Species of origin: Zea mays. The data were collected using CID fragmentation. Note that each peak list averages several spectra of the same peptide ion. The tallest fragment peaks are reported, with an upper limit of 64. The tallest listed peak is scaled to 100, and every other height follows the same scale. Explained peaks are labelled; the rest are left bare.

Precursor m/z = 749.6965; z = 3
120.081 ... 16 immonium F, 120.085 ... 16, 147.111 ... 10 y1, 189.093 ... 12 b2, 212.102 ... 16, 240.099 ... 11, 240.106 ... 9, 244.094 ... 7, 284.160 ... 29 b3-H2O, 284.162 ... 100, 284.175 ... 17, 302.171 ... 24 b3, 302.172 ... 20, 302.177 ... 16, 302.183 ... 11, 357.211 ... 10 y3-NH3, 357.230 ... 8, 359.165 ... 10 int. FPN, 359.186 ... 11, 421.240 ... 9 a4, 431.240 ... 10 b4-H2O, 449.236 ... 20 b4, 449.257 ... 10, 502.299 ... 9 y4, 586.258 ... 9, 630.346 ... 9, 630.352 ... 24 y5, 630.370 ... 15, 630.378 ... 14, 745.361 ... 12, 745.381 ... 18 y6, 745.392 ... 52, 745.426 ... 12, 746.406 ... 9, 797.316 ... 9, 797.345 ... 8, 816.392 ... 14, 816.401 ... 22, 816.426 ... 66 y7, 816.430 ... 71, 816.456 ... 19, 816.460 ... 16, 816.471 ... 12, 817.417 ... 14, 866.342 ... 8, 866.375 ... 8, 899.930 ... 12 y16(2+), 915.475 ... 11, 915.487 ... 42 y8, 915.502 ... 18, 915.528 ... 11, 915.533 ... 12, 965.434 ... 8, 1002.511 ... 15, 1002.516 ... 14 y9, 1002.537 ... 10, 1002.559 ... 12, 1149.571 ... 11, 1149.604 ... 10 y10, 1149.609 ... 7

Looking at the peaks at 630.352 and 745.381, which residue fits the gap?
Observed difference: 115.029. Matching residue: aspartate (D). Residue mass: 115.027.

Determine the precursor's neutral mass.
2246.068 Da, calculated as (m/z − 1.00728) × 3.

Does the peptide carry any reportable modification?
Reportable modification: yes; oxidation on M10.

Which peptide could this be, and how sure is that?
STLFPNFGSM(ox)FSVADQQQVK
Certainty: very high, 99%

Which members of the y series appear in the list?
y1, y4, y5, y6, y7, y8, y9, y10 and y16.

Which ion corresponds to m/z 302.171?
Ion b3 is the peak at m/z 302.171: the first 3 residues (STL), charge 1+.

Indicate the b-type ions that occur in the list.
b2, b3 and b4.